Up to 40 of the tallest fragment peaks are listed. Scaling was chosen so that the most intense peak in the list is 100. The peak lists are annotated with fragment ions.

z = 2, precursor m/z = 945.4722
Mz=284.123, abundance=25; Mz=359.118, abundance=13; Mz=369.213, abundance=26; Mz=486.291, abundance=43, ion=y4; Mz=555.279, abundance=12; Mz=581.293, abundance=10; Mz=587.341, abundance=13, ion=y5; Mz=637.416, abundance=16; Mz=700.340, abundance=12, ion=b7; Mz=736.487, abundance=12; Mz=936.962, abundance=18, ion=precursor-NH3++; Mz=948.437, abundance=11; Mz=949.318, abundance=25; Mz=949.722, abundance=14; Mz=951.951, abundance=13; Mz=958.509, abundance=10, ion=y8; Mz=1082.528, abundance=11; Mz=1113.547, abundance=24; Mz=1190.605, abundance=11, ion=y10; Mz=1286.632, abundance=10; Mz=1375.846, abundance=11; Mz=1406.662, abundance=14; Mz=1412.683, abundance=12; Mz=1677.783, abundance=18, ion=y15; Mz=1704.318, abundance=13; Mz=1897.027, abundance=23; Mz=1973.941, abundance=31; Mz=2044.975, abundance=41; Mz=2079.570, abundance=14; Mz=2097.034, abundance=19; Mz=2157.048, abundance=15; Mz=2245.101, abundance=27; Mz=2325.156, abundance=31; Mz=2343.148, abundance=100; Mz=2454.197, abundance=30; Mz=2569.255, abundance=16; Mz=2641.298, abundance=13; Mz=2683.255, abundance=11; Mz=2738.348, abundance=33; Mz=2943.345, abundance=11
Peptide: VIGNMGQTMEQ[+0.9840]LTPELK
Reliability: fairly high, 85%
Competing matches: none
Formula: C80H136N20O28S2
Theoretical neutral mass: 1888.9274 Da
Precursor mass error: +1.3 ppm
Cleavages seen: 5 of 16
From protein: Apolipoprotein B-100 (APOB, P04114)
Protein positions: 491-507
Organism: Homo sapiens
Neutral mass: 1888.930 Da
Residues the ladder does not order: V1-I2, G3-Q7, T8-M9, E10-L12, P14-K17

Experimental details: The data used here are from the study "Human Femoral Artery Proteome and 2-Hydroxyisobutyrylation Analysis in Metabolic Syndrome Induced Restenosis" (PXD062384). The specimen is from Homo sapiens. Enzyme: trypsin. Instrument | timsTOF Pro. Charge deconvolution was applied to those fragments whose charge was readable.